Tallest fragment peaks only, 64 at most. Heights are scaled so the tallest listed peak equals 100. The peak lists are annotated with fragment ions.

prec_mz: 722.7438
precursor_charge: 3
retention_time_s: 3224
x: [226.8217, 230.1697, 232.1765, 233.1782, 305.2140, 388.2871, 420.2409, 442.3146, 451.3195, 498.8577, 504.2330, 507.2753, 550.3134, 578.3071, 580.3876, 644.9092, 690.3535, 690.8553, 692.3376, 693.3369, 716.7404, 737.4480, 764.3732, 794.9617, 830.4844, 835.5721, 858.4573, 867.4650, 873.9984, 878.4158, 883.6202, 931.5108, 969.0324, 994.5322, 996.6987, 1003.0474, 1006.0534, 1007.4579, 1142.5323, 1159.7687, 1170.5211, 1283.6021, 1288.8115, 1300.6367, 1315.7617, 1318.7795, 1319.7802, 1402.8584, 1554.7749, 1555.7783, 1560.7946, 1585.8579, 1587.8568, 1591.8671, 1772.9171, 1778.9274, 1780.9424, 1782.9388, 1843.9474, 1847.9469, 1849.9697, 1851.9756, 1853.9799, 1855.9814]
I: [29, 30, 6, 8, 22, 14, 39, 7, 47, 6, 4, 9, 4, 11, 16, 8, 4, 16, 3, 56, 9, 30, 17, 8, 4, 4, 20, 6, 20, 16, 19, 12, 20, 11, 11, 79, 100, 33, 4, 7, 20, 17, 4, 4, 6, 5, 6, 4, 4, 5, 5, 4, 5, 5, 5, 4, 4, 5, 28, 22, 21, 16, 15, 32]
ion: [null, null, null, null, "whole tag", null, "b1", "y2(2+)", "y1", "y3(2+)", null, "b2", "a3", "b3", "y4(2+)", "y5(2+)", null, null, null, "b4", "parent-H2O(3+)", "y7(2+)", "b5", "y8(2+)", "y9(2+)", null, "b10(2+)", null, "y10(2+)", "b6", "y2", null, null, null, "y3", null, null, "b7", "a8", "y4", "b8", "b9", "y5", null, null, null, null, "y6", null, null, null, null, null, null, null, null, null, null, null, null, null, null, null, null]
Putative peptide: [+304.2071]-DSADANEYLK[+304.2071]K[+304.2071]
Assignment confidence: 0.99
Modified residues: a TMTpro tag on the N-terminus, a TMTpro tag on K10 and a TMTpro tag on K11
Calculated mass: 2165.2150 Da
Explained intensity: 46%
Cleavages seen: 10 of 10
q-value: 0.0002
From protein: Tail-specific protease (prc, Q6MP94)
Protein positions: 149-159
Taxon: Bdellovibrio bacteriovorus
Observed mass: 2165.210 Da

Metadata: Sample organism: Bdellovibrio bacteriovorus HD100. Recorded for this sample: strain: HD100 and K-12 MG1655; material: cell pellet; genotype: wild type; medium: Ca/HEPES buffer. Cleaved with trypsin. The instrument in this experiment was Orbitrap Fusion Lumos.